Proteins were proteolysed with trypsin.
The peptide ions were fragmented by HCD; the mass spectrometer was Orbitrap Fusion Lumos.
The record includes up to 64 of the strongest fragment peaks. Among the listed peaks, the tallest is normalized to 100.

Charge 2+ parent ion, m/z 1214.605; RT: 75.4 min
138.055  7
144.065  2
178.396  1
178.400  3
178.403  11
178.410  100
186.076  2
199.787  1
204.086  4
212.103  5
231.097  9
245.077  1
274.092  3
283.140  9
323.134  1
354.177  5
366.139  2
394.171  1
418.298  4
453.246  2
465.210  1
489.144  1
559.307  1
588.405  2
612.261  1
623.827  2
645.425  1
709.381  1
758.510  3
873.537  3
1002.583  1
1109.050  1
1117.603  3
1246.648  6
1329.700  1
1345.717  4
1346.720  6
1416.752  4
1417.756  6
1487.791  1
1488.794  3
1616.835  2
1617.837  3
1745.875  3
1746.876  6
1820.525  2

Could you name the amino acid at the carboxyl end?
D = aspartate.

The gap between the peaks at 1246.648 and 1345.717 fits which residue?
They sit 99.069 apart, and that matches valine (V) (residue mass 99.068).

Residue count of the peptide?
Number of residues: 21.

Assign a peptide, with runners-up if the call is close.
(tmtpro)-LGLGIDEDEVAAEEPNAAVPD (secure)

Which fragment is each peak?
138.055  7 [unassigned]
144.065  2 [unassigned]
178.396  1 [unassigned]
178.400  3 [unassigned]
178.403  11 [unassigned]
178.410  100 [unassigned]
186.076  2 [unassigned]
199.787  1 [unassigned]
204.086  4 [unassigned]
212.103  5 [unassigned]
231.097  9 [y2+]
245.077  1 [unassigned]
274.092  3 [unassigned]
283.140  9 [unassigned]
323.134  1 [unassigned]
354.177  5 [unassigned]
366.139  2 [unassigned]
394.171  1 [unassigned]
418.298  4 [b1+]
453.246  2 [unassigned]
465.210  1 [unassigned]
489.144  1 [unassigned]
559.307  1 [unassigned]
588.405  2 [b3+]
612.261  1 [unassigned]
623.827  2 [unassigned]
645.425  1 [b4+]
709.381  1 [unassigned]
758.510  3 [b5+]
873.537  3 [b6+]
1002.583  1 [b7+]
1109.050  1 [unassigned]
1117.603  3 [b8+]
1246.648  6 [b9+]
1329.700  1 [unassigned]
1345.717  4 [b10+]
1346.720  6 [unassigned]
1416.752  4 [b11+]
1417.756  6 [b11+ iso1]
1487.791  1 [b12+]
1488.794  3 [unassigned]
1616.835  2 [b13+]
1617.837  3 [b13+ iso1]
1745.875  3 [b14+]
1746.876  6 [b14+ iso1]
1820.525  2 [unassigned]

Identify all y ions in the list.
y2.

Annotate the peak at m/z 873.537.
It is b6+ at m/z 873.537: the first 6 residues (LGLGID), charge 1+.